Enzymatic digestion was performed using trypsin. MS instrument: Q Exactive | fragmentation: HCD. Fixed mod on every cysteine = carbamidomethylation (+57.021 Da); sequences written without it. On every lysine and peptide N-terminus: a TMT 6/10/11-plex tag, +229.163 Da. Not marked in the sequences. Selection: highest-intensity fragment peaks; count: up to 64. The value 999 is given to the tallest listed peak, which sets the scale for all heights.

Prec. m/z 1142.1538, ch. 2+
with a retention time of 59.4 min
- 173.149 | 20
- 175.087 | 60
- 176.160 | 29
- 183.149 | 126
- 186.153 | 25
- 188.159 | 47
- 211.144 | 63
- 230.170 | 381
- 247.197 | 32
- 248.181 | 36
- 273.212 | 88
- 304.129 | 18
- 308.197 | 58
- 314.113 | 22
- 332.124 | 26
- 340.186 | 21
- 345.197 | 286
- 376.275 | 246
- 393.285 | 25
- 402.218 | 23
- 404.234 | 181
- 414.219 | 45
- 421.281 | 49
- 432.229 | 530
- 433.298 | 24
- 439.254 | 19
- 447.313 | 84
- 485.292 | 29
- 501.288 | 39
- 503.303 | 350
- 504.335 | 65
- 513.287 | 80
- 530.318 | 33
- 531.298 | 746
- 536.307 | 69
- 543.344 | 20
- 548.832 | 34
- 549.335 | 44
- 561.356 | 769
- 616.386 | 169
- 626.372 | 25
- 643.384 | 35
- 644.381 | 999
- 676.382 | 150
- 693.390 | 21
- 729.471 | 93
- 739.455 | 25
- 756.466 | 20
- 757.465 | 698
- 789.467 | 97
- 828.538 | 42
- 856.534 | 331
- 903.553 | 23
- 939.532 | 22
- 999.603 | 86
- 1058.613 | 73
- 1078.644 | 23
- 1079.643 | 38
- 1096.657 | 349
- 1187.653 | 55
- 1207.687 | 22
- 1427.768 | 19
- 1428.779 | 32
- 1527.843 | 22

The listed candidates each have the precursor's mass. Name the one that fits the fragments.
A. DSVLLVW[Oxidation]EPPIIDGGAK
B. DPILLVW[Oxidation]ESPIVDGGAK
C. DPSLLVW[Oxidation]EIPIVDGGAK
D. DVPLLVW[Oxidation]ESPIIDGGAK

A, namely DSVLLVW[Oxidation]EPPIIDGGAK. How many b and y ions does each candidate match? 18 for A, 6 for B, 6 for C and 8 for D.

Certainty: probable, 90%
Fragment matches: 376.275 is y(1), 447.313 is y(2), 504.335 is y(3), 561.356 is y(4), 676.382 is y(5), 789.467 is y(6), 999.603 is y(8), 1096.657 is y(9), 548.832 is y(9)++, 1427.768 is y(11), 345.197 is b(1), 432.229 is b(2), 531.298 is b(3), 644.381 is b(4), 757.465 is b(5), 856.534 is b(6), 1058.613 is b(7), 1187.653 is b(8), 543.344 is y(4)-H2O, 1078.644 is y(9)-H2O, 1207.687 is y(10)-H2O, 414.219 is b(2)-H2O, 513.287 is b(3)-H2O, 626.372 is b(4)-H2O, 739.455 is b(5)-H2O, 404.234 is a(2), 503.303 is a(3), 616.386 is a(4), 729.471 is a(5), 828.538 is a(6), 183.149 is PI-CO internal, 211.144 is PI internal, 304.129 is W[Oxidation]E-CO internal, 308.197 is PPI internal, 314.113 is W[Oxidation]E-H2O internal, 332.124 is W[Oxidation]E internal, 421.281 is PPII internal, 439.254 is PIID internal, 536.307 is PPIID internal, 230.170 is cleaved tag, 549.335 is y(9)++ iso1, 1428.779 is y(11) iso1